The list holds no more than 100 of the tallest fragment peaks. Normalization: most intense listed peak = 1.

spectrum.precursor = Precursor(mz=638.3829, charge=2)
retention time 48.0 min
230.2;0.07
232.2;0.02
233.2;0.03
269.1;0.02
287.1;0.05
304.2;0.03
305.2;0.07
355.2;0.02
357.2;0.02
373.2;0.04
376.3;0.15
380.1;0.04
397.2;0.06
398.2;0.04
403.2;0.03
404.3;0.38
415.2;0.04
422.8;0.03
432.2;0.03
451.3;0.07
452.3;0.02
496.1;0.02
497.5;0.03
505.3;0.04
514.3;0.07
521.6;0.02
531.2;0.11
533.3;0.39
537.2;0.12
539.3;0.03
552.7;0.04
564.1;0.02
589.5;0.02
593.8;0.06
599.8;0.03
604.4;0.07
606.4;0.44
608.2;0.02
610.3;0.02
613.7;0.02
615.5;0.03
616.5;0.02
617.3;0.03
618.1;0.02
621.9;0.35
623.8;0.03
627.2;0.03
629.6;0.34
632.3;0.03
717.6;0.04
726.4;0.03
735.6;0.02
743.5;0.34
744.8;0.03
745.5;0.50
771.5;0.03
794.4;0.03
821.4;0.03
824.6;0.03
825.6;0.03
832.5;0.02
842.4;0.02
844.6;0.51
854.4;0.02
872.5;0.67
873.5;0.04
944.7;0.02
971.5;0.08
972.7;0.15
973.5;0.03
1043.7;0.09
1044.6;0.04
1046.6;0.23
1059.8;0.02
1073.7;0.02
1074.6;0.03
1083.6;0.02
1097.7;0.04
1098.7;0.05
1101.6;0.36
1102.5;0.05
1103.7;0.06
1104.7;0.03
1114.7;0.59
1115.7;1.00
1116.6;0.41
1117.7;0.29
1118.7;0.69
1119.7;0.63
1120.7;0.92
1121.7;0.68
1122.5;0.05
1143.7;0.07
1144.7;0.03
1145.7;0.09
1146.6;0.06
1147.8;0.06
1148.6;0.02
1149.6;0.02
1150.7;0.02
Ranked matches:
#1 [TMTpro]-VEVIVQER [0.99]
PTMs: a TMTpro tag on the N-terminus | Calculated monoisotopic mass: 1274.7519 Da | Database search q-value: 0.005 | From protein: Coiled-coil domain-containing protein 174 (CCDC174, Q6PII3) | Location: 344-351 | Observed mass: 1274.751 Da | Residues the ladder does not order: none
Ions assigned: 304.2 = y2 | 376.3 = a1 | 404.3 = b1 | 415.2 = y3-17 | 432.2 = y3 | 505.3 = a2 | 514.3 = y4-17 | 531.2 = y4 | 533.3 = b2 | 604.4 = a3 | 629.6 = prec-18(2+) | 632.3 = b3 | 743.5 = y6 | 745.5 = b4 | 844.6 = b5 | 872.5 = y7 | 873.5 = y7 iso1 | 972.7 = b6 | 1073.7 = a7 | 1083.6 = b7-18 | 1101.6 = b7 | 1102.5 = b7 iso1

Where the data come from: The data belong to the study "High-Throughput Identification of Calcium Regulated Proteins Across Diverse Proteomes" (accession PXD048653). Sample source (organism): Homo sapiens. The proteins had been digested by trypsin. Instrument = Orbitrap Eclipse; fragmentation = CID. Expect fragment mass errors of up to 0.5 m/z.